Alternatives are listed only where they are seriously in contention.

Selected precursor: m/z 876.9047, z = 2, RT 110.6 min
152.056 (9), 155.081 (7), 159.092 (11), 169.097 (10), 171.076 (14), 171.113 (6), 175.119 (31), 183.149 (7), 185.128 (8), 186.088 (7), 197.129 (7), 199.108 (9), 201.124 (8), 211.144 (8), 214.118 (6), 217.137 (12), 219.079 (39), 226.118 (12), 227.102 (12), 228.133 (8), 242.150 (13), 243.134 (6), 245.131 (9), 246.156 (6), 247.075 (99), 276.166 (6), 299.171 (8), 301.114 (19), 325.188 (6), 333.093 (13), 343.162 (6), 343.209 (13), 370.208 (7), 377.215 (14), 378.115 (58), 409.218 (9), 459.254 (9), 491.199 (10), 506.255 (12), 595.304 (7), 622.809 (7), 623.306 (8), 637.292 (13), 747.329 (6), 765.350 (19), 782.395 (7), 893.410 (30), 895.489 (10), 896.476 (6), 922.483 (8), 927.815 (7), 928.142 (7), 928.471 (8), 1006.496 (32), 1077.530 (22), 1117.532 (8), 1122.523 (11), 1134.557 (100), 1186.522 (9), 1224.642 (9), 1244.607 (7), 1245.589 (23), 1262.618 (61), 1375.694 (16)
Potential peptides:
* DMMLQGALQQMETTR | 0.99
Elemental formula: C70H121N21O25S3 | Theoretical neutral mass: 1751.8005 Da | Backbone bonds with an ion: 13 of 14 | Order not fixed by the main ion series: D1-M2
Fragment assignments:
* 175.119 = y1
* 276.166 = y2
* 377.215 = y3
* 506.255 = y4
* 637.292 = y5
* 765.350 = y6
* 893.410 = y7
* 1006.496 = y8
* 1077.530 = y9
* 1134.557 = y10
* 1262.618 = y11
* 1375.694 = y12
* 247.075 = b2
* 378.115 = b3
* 491.199 = b4
* 1117.532 = y10-NH3
* 1244.607 = y11-H2O
* 1245.589 = y11-NH3
* 622.809 = y11-H2O^2
* 623.306 = y11-NH3^2
* 219.079 = a2
* 185.128 = int AL
* 186.088 = int QG
* 217.137 = int ML-CO
* 242.150 = int LQ
* 245.131 = int ML
* 299.171 = int LQG
* 370.208 = int LQQ

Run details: Organisms in this study: Alteromonas macleodii and Ruegeria pomeroyi DSS-3. Recorded for this sample: strain: DSS-3; material: cells; medium: glucose + acetate. The proteins had been digested by trypsin. Source instrument: Orbitrap Fusion.